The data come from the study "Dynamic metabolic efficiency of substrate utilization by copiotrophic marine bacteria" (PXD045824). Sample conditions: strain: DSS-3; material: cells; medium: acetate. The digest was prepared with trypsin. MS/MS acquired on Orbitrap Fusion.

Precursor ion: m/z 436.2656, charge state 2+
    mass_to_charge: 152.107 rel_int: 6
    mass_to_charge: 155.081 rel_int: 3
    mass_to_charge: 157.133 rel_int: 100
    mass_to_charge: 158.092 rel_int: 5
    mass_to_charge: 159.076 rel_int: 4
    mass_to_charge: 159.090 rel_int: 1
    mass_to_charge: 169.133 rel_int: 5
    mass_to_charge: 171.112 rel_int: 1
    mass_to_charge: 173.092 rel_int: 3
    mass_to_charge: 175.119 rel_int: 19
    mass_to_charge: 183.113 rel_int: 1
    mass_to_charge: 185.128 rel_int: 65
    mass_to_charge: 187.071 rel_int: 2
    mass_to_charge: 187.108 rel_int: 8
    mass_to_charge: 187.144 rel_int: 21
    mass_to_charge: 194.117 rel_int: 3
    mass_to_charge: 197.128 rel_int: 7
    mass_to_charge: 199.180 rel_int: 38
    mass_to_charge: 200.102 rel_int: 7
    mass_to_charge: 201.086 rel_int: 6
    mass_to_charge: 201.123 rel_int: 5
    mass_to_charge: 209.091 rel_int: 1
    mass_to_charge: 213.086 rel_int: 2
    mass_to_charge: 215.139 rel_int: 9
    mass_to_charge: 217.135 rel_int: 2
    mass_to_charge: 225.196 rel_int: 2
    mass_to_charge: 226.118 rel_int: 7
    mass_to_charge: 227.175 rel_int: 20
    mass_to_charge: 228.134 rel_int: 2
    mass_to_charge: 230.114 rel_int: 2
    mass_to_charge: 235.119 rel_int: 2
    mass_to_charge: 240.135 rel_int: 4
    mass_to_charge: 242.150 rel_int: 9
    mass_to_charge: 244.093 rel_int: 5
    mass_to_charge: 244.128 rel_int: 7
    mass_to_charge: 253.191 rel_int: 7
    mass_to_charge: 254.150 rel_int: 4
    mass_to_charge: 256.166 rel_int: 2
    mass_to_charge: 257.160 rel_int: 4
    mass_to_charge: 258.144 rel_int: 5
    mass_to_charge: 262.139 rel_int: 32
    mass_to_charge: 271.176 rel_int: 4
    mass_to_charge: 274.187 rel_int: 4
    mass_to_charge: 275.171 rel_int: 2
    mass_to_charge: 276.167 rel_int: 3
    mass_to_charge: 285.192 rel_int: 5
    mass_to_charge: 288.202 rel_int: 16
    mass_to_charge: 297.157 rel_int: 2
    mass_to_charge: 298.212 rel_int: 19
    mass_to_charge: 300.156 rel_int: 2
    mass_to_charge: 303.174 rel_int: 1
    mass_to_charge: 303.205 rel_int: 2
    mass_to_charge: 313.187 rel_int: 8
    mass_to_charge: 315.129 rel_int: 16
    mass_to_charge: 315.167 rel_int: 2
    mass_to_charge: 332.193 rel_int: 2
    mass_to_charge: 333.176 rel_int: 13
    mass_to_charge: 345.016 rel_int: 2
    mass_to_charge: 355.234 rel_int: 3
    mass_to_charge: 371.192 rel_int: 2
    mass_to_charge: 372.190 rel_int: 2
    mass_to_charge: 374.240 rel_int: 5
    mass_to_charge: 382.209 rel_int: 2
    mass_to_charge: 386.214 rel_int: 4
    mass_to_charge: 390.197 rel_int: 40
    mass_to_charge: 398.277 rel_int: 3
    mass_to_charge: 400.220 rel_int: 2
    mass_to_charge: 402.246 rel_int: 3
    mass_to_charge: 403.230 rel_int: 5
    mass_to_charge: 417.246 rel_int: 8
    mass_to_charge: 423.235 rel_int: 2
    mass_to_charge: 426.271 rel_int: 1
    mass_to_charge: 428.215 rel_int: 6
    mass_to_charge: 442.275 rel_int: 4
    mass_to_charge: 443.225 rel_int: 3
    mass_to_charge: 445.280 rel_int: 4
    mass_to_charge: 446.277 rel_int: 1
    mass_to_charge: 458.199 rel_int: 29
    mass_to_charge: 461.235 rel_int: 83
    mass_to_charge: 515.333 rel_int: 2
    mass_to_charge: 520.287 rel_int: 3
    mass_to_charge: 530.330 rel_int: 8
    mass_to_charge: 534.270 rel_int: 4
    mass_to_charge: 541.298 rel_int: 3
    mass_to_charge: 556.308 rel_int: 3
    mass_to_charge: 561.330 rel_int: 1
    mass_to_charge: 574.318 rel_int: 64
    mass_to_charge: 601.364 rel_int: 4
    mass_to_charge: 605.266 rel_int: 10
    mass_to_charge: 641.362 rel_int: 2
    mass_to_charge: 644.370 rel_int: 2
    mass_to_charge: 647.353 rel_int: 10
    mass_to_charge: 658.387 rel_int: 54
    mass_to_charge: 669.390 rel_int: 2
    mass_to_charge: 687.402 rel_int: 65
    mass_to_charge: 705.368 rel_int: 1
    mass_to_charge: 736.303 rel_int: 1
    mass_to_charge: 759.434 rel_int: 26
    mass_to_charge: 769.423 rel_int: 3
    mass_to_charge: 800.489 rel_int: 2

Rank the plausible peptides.
ALLLAGADK - almost certain

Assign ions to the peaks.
{"y2": 262.139, "y3": 333.176, "y4": 390.197, "y5": 461.235, "y6": 574.318, "y7": 687.402, "y8": 800.489, "b2": 185.128, "b3": 298.212, "y2-H2O": 244.128, "y3-H2O": 315.167, "y4-H2O": 372.190, "y5-H2O": 443.225, "y6-H2O": 556.308, "y7-H2O": 669.390, "a2": 157.133, "int(AD-CO)": 159.076, "int(AD)": 187.071, "int(LL-CO)": 199.180, "int(AGA)": 200.102, "int(LL)": 227.175, "int(LAG)": 242.150, "int(GAD)": 244.093, "int(LAGA)": 313.187, "int(AGAD)": 315.129, "int(LLAG)": 355.234}